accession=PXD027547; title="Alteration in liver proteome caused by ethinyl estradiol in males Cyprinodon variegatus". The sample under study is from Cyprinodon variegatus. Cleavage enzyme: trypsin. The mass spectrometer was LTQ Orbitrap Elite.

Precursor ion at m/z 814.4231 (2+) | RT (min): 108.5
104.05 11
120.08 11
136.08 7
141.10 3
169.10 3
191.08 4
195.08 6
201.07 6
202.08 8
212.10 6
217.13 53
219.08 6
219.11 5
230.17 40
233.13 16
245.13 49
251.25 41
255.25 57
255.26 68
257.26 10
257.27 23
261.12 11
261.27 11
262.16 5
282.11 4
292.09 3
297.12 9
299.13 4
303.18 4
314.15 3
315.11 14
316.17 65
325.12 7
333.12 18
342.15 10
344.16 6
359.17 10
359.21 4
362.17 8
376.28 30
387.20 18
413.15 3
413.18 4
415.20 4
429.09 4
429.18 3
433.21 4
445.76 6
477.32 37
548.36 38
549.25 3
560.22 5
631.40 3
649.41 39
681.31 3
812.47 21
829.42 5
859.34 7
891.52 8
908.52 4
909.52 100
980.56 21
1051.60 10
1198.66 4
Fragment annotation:
376.28	y1
477.32	y2
548.36	y3
649.41	y4
812.47	y5
909.52	y6
980.56	y7
1051.60	y8
1198.66	y9
219.08	b2
333.12	b3
631.40	y4-H2O
891.52	y6-H2O
201.07	b2-H2O
315.11	b3-H2O
413.15	b4-NH3
560.22	b5-NH3
191.08	a2
299.13	internal SNP
316.17	internal PFA
344.16	internal PYT-H2O
359.17	internal NPF
362.17	internal PYT
387.20	internal PFAA
433.21	internal APYT
104.05	Imm-M
120.08	Imm-F
136.08	Imm-Y
230.17	intact tag
Top hit: MSNPFAAPYTATK[TMT6plex] (prob. 0.99)
Mods: a TMT 6/10/11-plex tag on K13
Calculated mass: 1626.8279 Da
Backbone bonds with an ion: 11 of 12
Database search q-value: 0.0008
Observed mass: 1626.832 Da
Order not shown by the fragments: M1-S2